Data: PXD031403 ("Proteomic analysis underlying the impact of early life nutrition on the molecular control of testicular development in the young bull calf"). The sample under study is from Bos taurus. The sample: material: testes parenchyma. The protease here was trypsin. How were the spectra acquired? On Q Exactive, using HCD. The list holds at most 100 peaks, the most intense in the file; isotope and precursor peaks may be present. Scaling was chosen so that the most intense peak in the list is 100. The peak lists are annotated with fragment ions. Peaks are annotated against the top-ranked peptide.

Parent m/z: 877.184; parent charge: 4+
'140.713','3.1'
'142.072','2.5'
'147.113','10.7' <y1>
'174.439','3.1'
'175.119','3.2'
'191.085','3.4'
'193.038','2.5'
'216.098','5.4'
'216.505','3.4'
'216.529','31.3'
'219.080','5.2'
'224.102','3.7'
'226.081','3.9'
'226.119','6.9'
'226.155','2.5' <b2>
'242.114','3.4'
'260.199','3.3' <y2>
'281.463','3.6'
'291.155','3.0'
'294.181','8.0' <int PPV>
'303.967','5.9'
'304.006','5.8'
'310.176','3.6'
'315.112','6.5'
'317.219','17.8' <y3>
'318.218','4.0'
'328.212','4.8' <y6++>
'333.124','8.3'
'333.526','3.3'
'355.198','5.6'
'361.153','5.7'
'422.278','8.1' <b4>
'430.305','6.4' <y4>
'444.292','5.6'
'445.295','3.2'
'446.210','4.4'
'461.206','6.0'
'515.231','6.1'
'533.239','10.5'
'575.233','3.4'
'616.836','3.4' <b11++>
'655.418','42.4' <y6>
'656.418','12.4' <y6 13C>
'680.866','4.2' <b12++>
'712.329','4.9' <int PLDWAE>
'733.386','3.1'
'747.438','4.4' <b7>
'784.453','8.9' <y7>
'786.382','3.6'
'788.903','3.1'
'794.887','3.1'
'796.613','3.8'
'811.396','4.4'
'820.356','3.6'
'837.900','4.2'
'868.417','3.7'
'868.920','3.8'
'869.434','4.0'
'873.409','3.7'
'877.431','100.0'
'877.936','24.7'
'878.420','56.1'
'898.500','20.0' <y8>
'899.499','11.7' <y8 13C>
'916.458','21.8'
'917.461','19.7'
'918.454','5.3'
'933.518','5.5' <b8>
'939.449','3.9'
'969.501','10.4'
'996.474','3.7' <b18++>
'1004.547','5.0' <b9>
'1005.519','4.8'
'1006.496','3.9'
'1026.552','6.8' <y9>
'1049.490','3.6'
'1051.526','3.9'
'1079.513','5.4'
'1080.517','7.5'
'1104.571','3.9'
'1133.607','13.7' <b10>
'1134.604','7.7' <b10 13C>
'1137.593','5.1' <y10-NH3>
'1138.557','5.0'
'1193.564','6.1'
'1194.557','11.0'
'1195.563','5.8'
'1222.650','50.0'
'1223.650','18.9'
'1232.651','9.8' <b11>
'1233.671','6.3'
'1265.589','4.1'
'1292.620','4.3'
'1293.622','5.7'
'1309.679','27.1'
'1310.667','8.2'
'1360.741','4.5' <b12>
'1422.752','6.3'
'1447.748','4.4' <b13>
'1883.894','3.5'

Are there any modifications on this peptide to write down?
Nope.

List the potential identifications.
#1 KPPVPLDWAEVQSQGEETSASDQQNEPQLGLK (0.99)

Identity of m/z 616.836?
What appears at m/z 616.836 is b11++, namely the first 11 residues (KPPVPLDWAEV), charge 2+.

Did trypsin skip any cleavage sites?
There are none.

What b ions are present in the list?
b2, b4, b7, b8, b9, b10, b11, b12, b13 and b18.